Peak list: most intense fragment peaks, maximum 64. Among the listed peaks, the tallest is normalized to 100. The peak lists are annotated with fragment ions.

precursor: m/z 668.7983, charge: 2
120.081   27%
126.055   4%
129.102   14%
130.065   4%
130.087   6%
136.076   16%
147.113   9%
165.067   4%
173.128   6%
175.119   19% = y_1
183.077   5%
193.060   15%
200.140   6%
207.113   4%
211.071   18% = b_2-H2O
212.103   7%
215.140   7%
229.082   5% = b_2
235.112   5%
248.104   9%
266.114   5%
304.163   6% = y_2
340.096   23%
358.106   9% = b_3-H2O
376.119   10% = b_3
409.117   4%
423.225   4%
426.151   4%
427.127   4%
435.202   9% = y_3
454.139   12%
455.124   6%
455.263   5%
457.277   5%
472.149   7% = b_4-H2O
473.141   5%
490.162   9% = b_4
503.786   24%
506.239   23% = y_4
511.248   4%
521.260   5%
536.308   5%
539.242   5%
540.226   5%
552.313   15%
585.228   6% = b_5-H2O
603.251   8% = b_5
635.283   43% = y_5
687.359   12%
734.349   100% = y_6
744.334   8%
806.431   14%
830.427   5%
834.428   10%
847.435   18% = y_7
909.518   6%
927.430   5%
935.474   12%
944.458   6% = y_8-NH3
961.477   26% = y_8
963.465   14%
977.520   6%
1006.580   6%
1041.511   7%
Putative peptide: (ac)-EGM(ox)NIVEAMER (prob. 0.70)
Observed mass: 1335.582 Da

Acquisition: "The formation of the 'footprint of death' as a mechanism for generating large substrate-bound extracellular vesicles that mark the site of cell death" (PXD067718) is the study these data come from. Sample: Homo sapiens. Conditions of this sample: strain: A431; treatment: BH3-mimetic cocktail (ABT-737 plus S63845); dose: 2.5 µM ABT-737, 0.5 µM S63845. Cleaved with trypsin. Instrument = Orbitrap Eclipse; fragmentation = HCD.